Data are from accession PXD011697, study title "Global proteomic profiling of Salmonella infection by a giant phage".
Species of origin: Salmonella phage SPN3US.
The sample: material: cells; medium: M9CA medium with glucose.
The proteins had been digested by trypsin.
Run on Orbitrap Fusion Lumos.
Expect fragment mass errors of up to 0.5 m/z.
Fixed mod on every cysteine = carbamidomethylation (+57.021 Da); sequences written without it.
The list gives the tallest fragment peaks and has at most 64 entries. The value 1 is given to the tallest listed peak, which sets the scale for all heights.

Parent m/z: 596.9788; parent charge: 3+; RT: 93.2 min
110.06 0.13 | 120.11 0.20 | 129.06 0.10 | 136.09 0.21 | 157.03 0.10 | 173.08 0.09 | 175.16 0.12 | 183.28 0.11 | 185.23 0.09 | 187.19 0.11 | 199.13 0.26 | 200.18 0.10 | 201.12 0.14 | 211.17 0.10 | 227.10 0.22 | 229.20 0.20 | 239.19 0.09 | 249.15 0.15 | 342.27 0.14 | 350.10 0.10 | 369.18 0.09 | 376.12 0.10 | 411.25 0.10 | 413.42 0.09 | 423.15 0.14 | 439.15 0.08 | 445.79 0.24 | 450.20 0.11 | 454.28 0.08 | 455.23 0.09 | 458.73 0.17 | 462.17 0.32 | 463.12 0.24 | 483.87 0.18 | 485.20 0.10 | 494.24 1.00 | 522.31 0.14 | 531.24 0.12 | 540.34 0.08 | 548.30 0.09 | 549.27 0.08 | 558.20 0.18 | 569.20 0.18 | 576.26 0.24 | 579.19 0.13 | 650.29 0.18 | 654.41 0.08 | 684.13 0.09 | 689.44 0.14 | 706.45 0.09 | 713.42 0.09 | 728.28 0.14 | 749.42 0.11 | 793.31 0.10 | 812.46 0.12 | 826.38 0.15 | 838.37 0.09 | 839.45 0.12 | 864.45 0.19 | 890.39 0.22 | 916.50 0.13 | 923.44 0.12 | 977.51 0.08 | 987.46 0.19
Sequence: LSFDILIPPEDVM[+15.9949]GAR
Match probability: 99%
Modifications: oxidation on M13
Formula: C80H129N19O25S
Theoretical neutral mass: 1787.9128 Da
Mass error: +1.0 ppm
Share of listed intensity explained: 33%
Bond coverage: 10 of 15
Observed mass: 1787.915 Da
Annotated peaks:
y1 175.16
y4 450.20
y5 549.27
y7 793.31
y8 890.39
y8(2+) 445.79
y9 987.46
y9(2+) 494.24
y15(2+) 838.37
b2 201.12
b5 576.26
b6 689.44
y5-H2O 531.24
a2 173.08
a5 548.30
F immonium 120.11